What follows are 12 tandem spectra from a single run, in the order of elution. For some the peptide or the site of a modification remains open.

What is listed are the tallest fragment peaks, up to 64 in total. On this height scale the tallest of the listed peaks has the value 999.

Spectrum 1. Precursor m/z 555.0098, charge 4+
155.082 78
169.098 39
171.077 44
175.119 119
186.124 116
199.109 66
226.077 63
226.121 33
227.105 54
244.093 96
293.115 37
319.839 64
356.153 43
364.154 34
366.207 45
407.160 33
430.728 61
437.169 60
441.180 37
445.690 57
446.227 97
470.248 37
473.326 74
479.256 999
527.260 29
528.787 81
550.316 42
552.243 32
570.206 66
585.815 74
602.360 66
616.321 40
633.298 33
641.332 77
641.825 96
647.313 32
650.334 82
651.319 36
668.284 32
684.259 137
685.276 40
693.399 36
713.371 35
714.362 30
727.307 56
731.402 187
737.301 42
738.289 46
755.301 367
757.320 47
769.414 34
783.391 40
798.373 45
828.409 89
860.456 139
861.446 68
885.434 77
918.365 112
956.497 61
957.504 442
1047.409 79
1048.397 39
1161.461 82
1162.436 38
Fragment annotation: y1 = 175.119 | y4 = 473.326 | y5 = 602.360 | y6 = 731.402 | y6^2+ = 366.207 | y7 = 860.456 | y7^2+ = 430.728 | y8 = 957.504 | y8^2+ = 479.256 | y8^3+ = 319.839 | y9^2+ = 528.787 | y10^2+ = 585.815 | y11^2+ = 650.334 | b4 = 441.180 | b5 = 570.206 | b6 = 684.259 | b7 = 755.301 | b8 = 918.365 | b9 = 1047.409 | b10 = 1161.461 | y8-18^2+ = 470.248 | y11-18^2+ = 641.332 | y11-17^2+ = 641.825 | a7 = 727.307 | int PE-28 = 199.109 | int PE = 227.105 | int EN = 244.093 | int YE = 293.115 | int AYE = 364.154 | int YEN = 407.160
Potential peptides: {"SSEHENAYENVPEEEGK[Methyl]VR": "85%"}
Elemental formula: C92H141N27O37 | Precursor error: +5.4 ppm | Protein match: PDZK1-interacting protein 1 (PDZK1IP1, Q13113)

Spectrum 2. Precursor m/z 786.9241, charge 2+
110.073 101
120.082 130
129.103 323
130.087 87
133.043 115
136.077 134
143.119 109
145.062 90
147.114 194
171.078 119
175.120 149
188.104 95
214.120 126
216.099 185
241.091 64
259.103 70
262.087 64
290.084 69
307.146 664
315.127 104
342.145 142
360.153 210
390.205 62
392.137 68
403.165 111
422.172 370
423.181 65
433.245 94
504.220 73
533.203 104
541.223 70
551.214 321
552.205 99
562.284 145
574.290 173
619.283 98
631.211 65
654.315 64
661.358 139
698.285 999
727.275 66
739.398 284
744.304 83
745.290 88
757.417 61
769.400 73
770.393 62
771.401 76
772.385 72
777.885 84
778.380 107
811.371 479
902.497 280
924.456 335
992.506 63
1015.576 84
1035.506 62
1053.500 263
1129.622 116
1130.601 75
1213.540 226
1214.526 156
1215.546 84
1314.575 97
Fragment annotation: none
Potential peptides: no confident match

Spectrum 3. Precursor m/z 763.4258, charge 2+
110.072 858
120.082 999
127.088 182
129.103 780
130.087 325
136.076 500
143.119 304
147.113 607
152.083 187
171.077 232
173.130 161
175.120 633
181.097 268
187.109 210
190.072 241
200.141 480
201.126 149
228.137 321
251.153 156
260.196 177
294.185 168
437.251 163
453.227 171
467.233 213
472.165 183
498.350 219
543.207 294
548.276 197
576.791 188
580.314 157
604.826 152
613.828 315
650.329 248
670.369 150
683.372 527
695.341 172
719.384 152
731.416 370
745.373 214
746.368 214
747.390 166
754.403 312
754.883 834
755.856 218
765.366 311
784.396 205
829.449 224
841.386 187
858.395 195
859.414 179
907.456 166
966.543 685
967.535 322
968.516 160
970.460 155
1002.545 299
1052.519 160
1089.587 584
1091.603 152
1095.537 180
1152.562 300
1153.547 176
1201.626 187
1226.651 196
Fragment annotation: y1 = 175.120 | y9 = 1089.587 | y10 = 1226.651 | y10^2+ = 613.828 | y11^2+ = 670.369 | b2 = 187.109 | b4 = 437.251 | y10-18^2+ = 604.826 | imm. H = 110.072 | imm. F = 120.082 | imm. Y = 136.076
Potential peptides: {"SVLHSGYFHPLLR": "70%"}

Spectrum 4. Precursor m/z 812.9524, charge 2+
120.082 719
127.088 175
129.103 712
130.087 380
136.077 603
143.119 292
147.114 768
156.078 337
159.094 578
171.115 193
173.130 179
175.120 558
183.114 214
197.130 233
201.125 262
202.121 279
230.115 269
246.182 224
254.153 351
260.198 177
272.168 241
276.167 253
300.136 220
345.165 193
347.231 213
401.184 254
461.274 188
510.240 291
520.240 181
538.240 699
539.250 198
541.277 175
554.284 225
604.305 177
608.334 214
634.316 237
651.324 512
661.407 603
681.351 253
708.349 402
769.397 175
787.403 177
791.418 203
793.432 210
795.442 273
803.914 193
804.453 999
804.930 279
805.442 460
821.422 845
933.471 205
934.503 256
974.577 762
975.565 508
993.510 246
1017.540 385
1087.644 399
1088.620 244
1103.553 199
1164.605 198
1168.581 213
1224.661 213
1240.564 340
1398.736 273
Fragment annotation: y1 = 147.114 | y2 = 246.182 | y3 = 347.231 | y4 = 461.274 | y5 = 608.334 | y7 = 804.453 | y9 = 974.577 | y10 = 1087.644 | b3 = 300.136 | b4 = 401.184 | b5 = 538.240 | b6 = 651.324 | b7 = 708.349 | b8 = 821.422 | b10 = 1017.540 | b11 = 1164.605 | y1-18 = 129.103 | y1-17 = 130.087 | b13-18^2+ = 681.351 | a8 = 793.432 | int LG-28 = 143.119 | int LG = 171.115 | int TV-28 = 173.130 | int TV-18 = 183.114 | int PV = 197.130 | int TV = 201.125 | int QT-28 = 202.121 | int QT = 230.115 | imm. F = 120.082
Potential peptides: {"[Carbamidomethyl]-GGQTHLGLPVFNTVK": "60%", "GGQTH[Carbamidomethyl]LGLPVFNTVK": "5%"}
The fragments leave the site open.

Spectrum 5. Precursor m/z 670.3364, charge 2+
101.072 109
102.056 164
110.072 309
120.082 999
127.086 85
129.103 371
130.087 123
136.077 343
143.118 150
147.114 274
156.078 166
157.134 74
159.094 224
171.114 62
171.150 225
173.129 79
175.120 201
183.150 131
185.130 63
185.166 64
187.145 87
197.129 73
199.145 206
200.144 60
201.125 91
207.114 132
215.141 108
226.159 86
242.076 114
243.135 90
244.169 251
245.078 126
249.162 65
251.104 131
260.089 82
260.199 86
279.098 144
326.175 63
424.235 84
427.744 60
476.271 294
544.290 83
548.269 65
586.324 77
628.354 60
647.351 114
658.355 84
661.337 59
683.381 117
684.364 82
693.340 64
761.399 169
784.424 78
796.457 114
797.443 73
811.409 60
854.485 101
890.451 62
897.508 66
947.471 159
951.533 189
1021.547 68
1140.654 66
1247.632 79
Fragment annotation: y1 = 156.078 | y5 = 658.355 | y7 = 854.485 | y7^2+ = 427.744 | y8 = 951.533 | y8^2+ = 476.271 | b3 = 260.089 | b3-18 = 242.076 | int PVFLE = 586.324 | int PPVFLE = 683.381 | imm. E = 102.056 | imm. H = 110.072 | imm. F = 120.082
Potential peptides: {"GSDEPPVFLEIH": "75%"}

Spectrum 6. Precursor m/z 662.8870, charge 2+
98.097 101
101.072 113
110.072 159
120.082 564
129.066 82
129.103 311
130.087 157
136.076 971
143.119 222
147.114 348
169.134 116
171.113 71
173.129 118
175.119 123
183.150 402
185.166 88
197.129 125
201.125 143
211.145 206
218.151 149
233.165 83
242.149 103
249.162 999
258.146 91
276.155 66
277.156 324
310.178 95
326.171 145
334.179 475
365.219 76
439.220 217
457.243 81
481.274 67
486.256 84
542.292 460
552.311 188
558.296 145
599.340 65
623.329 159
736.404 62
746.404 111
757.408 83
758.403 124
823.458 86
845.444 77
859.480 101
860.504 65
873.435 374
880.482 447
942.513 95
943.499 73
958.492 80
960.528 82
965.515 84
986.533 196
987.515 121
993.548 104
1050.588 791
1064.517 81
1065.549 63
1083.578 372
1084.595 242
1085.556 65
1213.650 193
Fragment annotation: y1 = 147.114 | y2 = 218.151 | y3 = 365.219 | y9 = 1083.578 | y9^2+ = 542.292 | b4 = 486.256 | b5 = 599.340 | b6 = 746.404 | b7 = 859.480 | b8 = 960.528 | y1-18 = 129.103 | y1-17 = 130.087 | y2-17 = 201.125 | y9-18 = 1065.549 | b8-17 = 943.499 | imm. F = 120.082
Potential peptides: {"K[Methyl]VEDLFLTFAK": "90%"}
Elemental formula: C64H101N13O17 | Precursor error: +11.8 ppm | Protein match: Spectrin alpha chain, non-erythrocytic 1 (SPTAN1, Q13813)

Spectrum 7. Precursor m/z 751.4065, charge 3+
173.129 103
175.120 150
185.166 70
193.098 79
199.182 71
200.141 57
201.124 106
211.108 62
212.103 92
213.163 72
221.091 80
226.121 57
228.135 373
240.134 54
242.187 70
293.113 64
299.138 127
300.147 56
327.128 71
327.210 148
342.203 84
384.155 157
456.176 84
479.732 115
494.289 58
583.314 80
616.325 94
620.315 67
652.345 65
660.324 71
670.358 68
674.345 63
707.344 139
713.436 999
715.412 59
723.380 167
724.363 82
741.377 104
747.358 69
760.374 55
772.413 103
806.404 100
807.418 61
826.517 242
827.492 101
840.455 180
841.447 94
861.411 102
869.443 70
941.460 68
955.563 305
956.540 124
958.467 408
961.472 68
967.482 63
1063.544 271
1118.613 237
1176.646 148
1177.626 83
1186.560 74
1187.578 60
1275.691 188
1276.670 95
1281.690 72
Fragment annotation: y7 = 660.324 | y8 = 747.358 | y9 = 861.411 | y10 = 958.467 | y10^2+ = 479.732 | y12 = 1186.560 | b6 = 583.314 | b7 = 670.358 | b8 = 741.377 | b9 = 840.455 | y2-17 = 201.124 | b7-18 = 652.345 | b8-18 = 723.380 | b8-17 = 724.363 | a2 = 242.187 | int LLD = 342.203
Potential peptides: {"[Carbamidomethyl]-LVGQGASAVLLDLPNSGGEAQAK": "30%"}

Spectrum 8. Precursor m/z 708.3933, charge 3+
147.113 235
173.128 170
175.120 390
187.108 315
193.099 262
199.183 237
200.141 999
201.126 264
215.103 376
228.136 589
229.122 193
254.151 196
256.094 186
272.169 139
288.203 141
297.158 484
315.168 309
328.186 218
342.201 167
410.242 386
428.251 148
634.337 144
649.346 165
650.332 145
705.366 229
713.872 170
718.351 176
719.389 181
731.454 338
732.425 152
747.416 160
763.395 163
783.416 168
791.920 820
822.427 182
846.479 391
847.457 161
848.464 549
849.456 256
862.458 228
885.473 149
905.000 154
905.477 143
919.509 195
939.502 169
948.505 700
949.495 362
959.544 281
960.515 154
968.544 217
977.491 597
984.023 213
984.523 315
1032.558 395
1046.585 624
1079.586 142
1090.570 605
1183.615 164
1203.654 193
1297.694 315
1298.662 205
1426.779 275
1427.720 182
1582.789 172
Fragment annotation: y1 = 175.120 | y2 = 288.203 | y7 = 731.454 | y8 = 846.479 | y9 = 959.544 | y10 = 1046.585 | y13 = 1297.694 | y13^2+ = 649.346 | y14^2+ = 713.872 | y15^2+ = 763.395 | y16 = 1582.789 | y16^2+ = 791.920 | y17^2+ = 848.464 | y18^2+ = 905.000 | y19^2+ = 948.505 | y20^2+ = 984.023 | b2 = 228.136 | b3 = 315.168 | b4 = 428.251 | y14-17^2+ = 705.366 | y19-18^2+ = 939.502 | b3-18 = 297.158 | b4-18 = 410.242 | a2 = 200.141 | int SL-28 = 173.128 | int SL = 201.126 | y20^2+ isotope = 984.523
Potential peptides: {"[Carbamidomethyl]-VASLIGVEGGHSIDSSLGVLR": "85%"}
Elemental formula: C91H155N27O31 | Precursor error: +9.3 ppm | Protein match: Dipeptidase 1 (DPEP1, P16444)

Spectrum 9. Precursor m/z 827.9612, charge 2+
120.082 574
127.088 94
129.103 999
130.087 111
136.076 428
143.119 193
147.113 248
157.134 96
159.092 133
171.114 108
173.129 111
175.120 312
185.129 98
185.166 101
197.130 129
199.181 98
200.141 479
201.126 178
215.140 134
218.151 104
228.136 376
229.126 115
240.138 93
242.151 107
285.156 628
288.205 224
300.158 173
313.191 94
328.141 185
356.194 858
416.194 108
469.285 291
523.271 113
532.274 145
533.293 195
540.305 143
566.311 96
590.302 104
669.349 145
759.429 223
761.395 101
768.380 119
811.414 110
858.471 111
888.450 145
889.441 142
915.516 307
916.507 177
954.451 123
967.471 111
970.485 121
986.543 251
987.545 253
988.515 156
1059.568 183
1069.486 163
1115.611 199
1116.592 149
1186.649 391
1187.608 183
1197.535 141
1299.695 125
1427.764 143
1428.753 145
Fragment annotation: y1 = 147.113 | y2 = 218.151 | y7 = 759.429 | y9 = 915.516 | y10 = 986.543 | y11 = 1115.611 | y12 = 1186.649 | y13 = 1299.695 | y15 = 1427.764 | b2 = 228.136 | b3 = 285.156 | b4 = 356.194 | b5 = 469.285 | b6 = 540.305 | b7 = 669.349 | y1-17 = 130.087 | y2-17 = 201.126 | a1 = 129.103 | a2 = 200.141 | int GL-28 = 143.119 | int AL-28 = 157.134 | int GL = 171.114 | int AL = 185.129 | int GAL = 242.151 | int GLE = 300.158 | int AGAL = 313.191 | y10 isotope = 987.545
Potential peptides: {"[Carbamidomethyl]-VAGALAEAGVGLEEIAK": "75%"}

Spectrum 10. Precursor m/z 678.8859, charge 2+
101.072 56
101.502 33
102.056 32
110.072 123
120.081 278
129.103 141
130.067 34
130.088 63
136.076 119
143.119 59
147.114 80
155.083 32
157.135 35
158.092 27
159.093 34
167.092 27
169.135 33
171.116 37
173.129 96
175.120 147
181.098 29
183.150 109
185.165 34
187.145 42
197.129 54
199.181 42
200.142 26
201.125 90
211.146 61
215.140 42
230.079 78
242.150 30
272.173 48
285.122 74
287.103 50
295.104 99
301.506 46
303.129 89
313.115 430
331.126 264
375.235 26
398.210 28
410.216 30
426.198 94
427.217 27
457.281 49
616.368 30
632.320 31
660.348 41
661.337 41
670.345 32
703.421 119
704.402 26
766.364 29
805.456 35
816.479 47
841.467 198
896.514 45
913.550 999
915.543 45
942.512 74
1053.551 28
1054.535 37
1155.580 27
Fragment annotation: y1 = 175.120 | y3 = 375.235 | y5 = 616.368 | y6 = 703.421 | y7 = 816.479 | y8 = 913.550 | y8^2+ = 457.281 | b2 = 230.079 | b3 = 331.126 | y1-17 = 158.092 | y8-17 = 896.514 | b3-18 = 313.115 | b4-18 = 426.198 | a3 = 303.129 | int IS-28 = 173.129 | int LP-28 = 183.150 | int TL-28 = 187.145 | int TL-18 = 197.129 | int IS = 201.125 | int LP = 211.146 | int TL = 215.140 | int LQ = 242.150 | imm. Q = 101.072
Potential peptides: {"[Formyl]-SNTLPISLQSIR": "85%"}
Elemental formula: C58H101N17O20 | Precursor error: +12.1 ppm | Protein match: Leucine-rich PPR motif-containing protein, mitochondrial (LRPPRC, P42704)

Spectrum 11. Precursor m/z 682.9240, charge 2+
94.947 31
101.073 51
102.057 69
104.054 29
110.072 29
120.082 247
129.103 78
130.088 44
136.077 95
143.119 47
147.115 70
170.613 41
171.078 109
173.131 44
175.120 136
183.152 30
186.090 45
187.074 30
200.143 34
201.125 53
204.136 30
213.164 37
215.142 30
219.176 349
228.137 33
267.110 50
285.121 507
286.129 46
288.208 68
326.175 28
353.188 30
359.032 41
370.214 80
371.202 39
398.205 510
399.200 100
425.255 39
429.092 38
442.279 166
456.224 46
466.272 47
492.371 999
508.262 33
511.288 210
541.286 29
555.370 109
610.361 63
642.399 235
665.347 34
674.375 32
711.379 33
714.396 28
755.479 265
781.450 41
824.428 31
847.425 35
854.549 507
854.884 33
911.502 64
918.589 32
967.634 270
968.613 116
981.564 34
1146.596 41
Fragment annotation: y1 = 175.120 | y4 = 442.279 | y5 = 555.370 | y6 = 642.399 | y7 = 755.479 | y8 = 854.549 | y9 = 967.634 | b2 = 171.078 | b3 = 285.121 | b4 = 398.205 | b5 = 511.288 | b6 = 610.361 | y4-17 = 425.255 | b3-18 = 267.110 | int LS-28 = 173.131 | int AN = 186.090 | int LS = 201.125 | int NL = 228.137
Potential peptides: {"[Formyl]-AANLIVLSLPVAR": "90%"}
Elemental formula: C62H109N17O17 | Precursor error: +10.8 ppm | Protein match: Solute carrier family 12 member 1 (SLC12A1, Q13621)

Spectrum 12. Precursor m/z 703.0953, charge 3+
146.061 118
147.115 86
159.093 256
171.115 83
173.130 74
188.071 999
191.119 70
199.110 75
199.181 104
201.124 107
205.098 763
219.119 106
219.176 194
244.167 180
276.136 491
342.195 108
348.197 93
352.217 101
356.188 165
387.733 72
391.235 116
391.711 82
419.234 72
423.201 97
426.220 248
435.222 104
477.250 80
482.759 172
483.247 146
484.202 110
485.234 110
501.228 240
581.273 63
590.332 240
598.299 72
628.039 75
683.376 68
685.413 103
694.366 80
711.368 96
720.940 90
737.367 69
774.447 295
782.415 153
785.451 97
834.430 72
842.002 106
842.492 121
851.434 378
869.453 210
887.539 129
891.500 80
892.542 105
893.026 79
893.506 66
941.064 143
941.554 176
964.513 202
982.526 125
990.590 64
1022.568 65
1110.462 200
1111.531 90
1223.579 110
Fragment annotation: y13^2+ = 685.413 | y14^2+ = 720.940 | y15^2+ = 785.451 | y16^2+ = 842.002 | y8-17 = 941.554 | a2 = 199.181
Potential peptides: {"ILPTLEAVAALGNK[Methyl]VVESLR": "25%", "ILPTLEAVAALGNKVVE[Methyl]SLR": "10%"}
The fragments leave the site open.

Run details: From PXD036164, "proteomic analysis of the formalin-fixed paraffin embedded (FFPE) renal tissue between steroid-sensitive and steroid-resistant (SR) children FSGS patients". The sample analysed here came from Homo sapiens. The proteins underwent trypsin digestion. Instrument: Q Exactive HF; fragmentation: HCD.